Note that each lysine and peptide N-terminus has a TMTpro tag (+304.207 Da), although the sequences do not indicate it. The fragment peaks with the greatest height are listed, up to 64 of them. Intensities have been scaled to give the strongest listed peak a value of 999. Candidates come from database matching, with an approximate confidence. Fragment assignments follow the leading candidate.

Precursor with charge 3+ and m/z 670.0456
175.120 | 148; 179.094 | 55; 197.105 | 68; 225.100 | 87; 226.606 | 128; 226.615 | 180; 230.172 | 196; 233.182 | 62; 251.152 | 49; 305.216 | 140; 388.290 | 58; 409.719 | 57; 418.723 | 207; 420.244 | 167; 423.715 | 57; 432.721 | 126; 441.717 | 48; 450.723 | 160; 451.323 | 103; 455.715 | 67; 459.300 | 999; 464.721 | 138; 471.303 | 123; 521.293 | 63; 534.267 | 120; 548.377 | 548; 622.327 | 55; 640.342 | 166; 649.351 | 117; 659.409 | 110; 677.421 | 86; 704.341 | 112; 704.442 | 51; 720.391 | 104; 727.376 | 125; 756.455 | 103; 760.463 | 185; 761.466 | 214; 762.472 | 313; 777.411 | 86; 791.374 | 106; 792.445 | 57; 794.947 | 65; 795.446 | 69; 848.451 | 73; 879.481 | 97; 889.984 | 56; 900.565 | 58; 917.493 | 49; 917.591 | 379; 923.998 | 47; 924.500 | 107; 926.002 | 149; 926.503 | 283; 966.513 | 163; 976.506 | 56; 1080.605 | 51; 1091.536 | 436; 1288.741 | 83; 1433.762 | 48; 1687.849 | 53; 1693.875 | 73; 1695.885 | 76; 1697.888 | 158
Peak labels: y_1 +R (175.12); y_5 (917.59); y_5^2+ (459.30); y_9 (1288.74); y_12^2+ +TQA (794.95); b_1 +D (420.24); b_2 +T (521.29); b_3 +Q (649.35); b_4 +A (720.39); b_5 +G (777.41); b_6 +A (848.45); b_7 +Q (976.51); b_8 +D (1091.54); y_3-NH3 (704.44); y_5-NH3 (900.57); intact tag (305.22); y_12^2+ isotope (795.45)
Call: DTQAGAQDPVNKR
Confidence: 0.99
Other contenders: none
Mods: only the fixed ones
Molecular formula: C72[13C]14H144N22[15N]4O28
Calculated mass: 2007.0994 Da
Mass error: +7.7 ppm
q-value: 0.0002
From protein: DENN domain-containing protein 4C (Dennd4c, A6H8H2)
Location: 1167-1179
Organism: Mus musculus
Residues the ladder does not order: P9-K12
Probable second peptide in the scan: M[Oxidation]HDSHLSSDEPK, 3+, precursor 669.68. Ions: y_1 (451.32); y_2 (548.38); y_3 (677.42); b_3 (704.34); b_4 (791.37); y_4 (792.45); y_5 (879.48); y_6 (966.51)

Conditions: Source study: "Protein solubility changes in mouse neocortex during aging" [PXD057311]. Source species: Mus musculus. Recorded for this sample: run type: fraction series; material: neocortex; fraction: basic pH fraction 54. Digestion: trypsin. Precursors were fragmented using HCD; instrument: Orbitrap Exploris 480.